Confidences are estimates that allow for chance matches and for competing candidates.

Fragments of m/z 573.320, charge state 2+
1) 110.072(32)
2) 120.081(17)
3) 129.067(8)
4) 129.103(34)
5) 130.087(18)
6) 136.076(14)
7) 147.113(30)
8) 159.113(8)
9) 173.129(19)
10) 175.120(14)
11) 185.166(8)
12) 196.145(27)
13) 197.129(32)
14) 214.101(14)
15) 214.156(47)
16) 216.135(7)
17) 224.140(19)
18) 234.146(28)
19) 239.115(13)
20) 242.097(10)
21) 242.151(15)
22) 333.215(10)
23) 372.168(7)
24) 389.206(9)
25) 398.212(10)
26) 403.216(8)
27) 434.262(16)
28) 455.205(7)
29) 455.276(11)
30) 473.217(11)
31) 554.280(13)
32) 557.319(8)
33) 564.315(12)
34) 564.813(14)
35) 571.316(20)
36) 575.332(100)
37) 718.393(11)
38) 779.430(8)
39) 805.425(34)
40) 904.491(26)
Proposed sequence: QLVSFHTVSK
Conf.: 0.99
Mods: none
Calculated mass: 1144.6241 Da
Bonds covered: 7 of 9
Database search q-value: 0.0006
Order taken from the database: Q1-L2, F5-H6
Peak labels: 147.113 -> y1 +K; 234.146 -> y2 +S; 333.215 -> y3 +V; 434.262 -> y4 +T; 718.393 -> y6 +FH; 805.425 -> y7 +S; 403.216 -> y7^2; 904.491 -> y8 +V; 242.151 -> b2 +QL; 129.103 -> y1-18; 130.087 -> y1-17; 216.135 -> y2-18; 224.140 -> b2-18; 398.212 -> b7-18^2; 214.156 -> a2; 564.315 -> precursor-18^2; 564.813 -> precursor-17^2; 239.115 -> int. HT; 372.168 -> int. SFH; 473.217 -> int. SFHT; 110.072 -> immonium H; 120.081 -> immonium F

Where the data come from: The proteins were cleaved with trypsin. Method used for fragmentation: HCD.